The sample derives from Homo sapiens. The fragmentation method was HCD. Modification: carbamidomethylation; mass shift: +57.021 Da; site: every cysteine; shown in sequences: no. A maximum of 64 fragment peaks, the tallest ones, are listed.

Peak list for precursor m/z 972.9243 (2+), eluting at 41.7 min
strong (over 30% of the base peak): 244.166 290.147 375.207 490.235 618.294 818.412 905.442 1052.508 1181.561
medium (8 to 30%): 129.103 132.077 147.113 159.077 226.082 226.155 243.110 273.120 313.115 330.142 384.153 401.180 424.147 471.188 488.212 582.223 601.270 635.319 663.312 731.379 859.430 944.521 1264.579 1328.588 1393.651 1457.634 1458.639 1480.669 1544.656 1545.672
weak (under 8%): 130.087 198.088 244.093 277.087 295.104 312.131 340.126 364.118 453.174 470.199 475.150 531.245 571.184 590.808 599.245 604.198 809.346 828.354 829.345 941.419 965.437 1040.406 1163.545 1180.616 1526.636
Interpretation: ASNQSEM(ox)EFSSLQDMPK
Probability correct: 99%
Not ruled out: none
Modified residues: oxidation on M7
Chemical formula: C79H125N21O32S2
Error: +5.1 ppm
Matched intensity: 76%
Cleavages seen: 15 of 16
Taxon: Homo sapiens
Fragment matches:
| m/z | ion |
|---|---|
| 129.10 | y1-H2O |
| 130.09 | y1-NH3 |
| 147.11 | y1 |
| 159.08 | b2 |
| 226.16 | y2-H2O |
| 243.11 | int(NQ) |
| 244.09 | int(QD) |
| 244.17 | y2 |
| 273.12 | b3 |
| 277.09 | int(EM(ox)) |
| 312.13 | int(SNQ-H2O) |
| 330.14 | int(SNQ) |
| 364.12 | int(SEM(ox)) |
| 375.21 | y3 |
| 384.15 | b4-NH3 |
| 401.18 | b4 |
| 470.20 | b5-H2O |
| 471.19 | b5-NH3 |
| 488.21 | b5 |
| 490.24 | y4 |
| 599.25 | b6-H2O |
| 601.27 | y5-NH3 |
| 618.29 | y5 |
| 731.38 | y6 |
| 818.41 | y7 |
| 828.35 | y14-NH3(2+) |
| 905.44 | y8 |
| 1040.41 | b9 |
| 1052.51 | y9 |
| 1163.55 | y10-H2O |
| 1181.56 | y10 |
| 1328.59 | y11 |
| 1457.63 | y12 |
| 1458.64 | y12 isotope |
| 1480.67 | y13-CH4SO |
| 1544.66 | y13 |
| 1545.67 | y13 isotope |